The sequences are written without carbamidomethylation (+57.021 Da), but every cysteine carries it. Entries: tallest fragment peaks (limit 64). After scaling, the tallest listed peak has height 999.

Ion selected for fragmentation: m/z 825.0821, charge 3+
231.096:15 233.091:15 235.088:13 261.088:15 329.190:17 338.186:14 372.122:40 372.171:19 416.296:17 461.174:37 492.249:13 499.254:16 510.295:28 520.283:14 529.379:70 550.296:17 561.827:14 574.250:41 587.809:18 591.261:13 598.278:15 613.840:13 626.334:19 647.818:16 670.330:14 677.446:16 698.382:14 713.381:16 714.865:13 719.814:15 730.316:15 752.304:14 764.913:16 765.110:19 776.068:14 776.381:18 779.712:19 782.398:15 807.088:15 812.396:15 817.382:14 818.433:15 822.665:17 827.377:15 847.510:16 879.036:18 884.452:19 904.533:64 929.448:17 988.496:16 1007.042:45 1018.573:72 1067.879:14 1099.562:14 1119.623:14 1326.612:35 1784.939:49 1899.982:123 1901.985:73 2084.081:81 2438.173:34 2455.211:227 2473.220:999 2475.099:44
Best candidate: EMEAIDKEFNFTNGGNFIIKR
How sure: 0.99
Precursor error: +5.5 ppm | Matched intensity: 63% | Bond coverage: 12 of 20 | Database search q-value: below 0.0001 | Source protein: Aminopeptidase N (Fjoh_1551, A5FJN6) | Taxon: Flavobacterium johnsoniae | Observed mass: 2472.224 Da | Order not shown by the fragments: E1-M2, E8-F11, G15-F17, I19-R21
What each peak is: 416.296 -> y(3), 529.379 -> y(4), 847.510 -> y(7), 904.533 -> y(8), 1018.573 -> y(9), 1119.623 -> y(10), 1784.939 -> y(15), 1899.982 -> y(16), 1007.042 -> y(17)^2+, 2084.081 -> y(18), 261.088 -> b(2), 461.174 -> b(4), 574.250 -> b(5), 817.382 -> b(7), 884.452 -> y(15)-17^2+, 372.122 -> b(3)-18, 719.814 -> b(12)-17^2+, 233.091 -> a(2), 2473.220 -> p

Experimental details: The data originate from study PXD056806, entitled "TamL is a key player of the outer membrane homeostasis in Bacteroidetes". organism=Flavobacterium johnsoniae. Sample conditions: medium: CYE medium. Enzyme: trypsin. The spectra were recorded on timsTOF Pro.